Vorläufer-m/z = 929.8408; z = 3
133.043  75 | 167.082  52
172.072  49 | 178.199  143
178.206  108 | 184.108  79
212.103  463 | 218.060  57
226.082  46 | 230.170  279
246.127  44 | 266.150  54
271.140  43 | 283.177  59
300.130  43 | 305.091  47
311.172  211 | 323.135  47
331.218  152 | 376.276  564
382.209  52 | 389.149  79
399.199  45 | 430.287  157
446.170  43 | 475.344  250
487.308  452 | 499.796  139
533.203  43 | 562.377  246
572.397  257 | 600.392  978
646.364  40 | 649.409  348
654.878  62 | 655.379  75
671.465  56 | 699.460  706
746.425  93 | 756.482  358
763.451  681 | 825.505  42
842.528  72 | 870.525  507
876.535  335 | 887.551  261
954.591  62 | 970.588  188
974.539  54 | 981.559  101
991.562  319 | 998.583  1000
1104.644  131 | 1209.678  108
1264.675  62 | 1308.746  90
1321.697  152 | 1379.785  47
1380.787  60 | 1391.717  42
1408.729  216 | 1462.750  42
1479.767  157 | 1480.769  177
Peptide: [+229.1629]-TVGIVGNQPNVASGC[+57.0215]LDINSSVK[+229.1629]
Chance of being right: 99%
Elemental formula: C113[13C]8H205N31[15N]2O39S
Calculated monoisotopic mass: 2786.5002 Da
Bond coverage: 21 of 22
Protein: Propionyl-CoA carboxylase beta chain, mitochondrial (Pccb, Q99MN9)
Residues: 353-375
Observed mass: 2786.501 Da
Residues the ladder does not order: P9-N10
Matched peaks: 133.04 (imm(C(cam))), 172.07 (int. GN), 184.11 (int. PN-CO), 212.10 (int. PN), 218.06 (int. GC[+57.0215]), 230.17 (whole tag), 271.14 (int. VGN), 300.13 (int. GNQ), 305.09 (int. SGC[+57.0215]), 311.17 (int. PNV), 331.22 (b1+), 376.28 (y1+), 382.21 (int. PNVA), 389.15 (int. C[+57.0215]LD), 399.20 (int. VGNQ), 430.29 (b2+), 446.17 (int. GC[+57.0215]LD), 475.34 (y2+), 487.31 (b3+), 562.38 (y3+), 572.40 (a4+), 600.39 (b4+), 649.41 (y4+), 671.47 (a5+), 699.46 (b5+), 746.43 (y5-NH3+), 756.48 (b6+), 763.45 (y5+), 842.53 (a7+), 870.53 (b7+), 876.54 (y6+), 970.59 (a8+), 974.54 (y7-NH3+), 981.56 (b8-NH3+), 991.56 (y7+), 998.58 (b8+), 1104.64 (y8+), 1209.68 (b10+), 1264.68 (y9+), 1308.75 (b11+), 1321.70 (y10+), 1379.79 (b12+), 1380.79 (b12+ isotope), 1408.73 (y11+), 1462.75 (y12-NH3+), 1479.77 (y12+), 1480.77 (y12+ isotope)

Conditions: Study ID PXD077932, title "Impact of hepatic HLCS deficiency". The sample was taken from Mus musculus. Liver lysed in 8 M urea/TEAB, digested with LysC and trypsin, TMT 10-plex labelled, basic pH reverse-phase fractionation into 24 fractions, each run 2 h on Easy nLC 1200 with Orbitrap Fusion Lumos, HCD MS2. The sample: run type: fraction series; material: liver; genotype: Hlcs floxed; time: 24 h fasted; tmt mix: eGFP-injected control and iCre-injected Hlcs liver knockout; fraction: 6. The digestion used trypsin. Peptides were fragmented with HCD and the spectra were recorded on Orbitrap Fusion Lumos.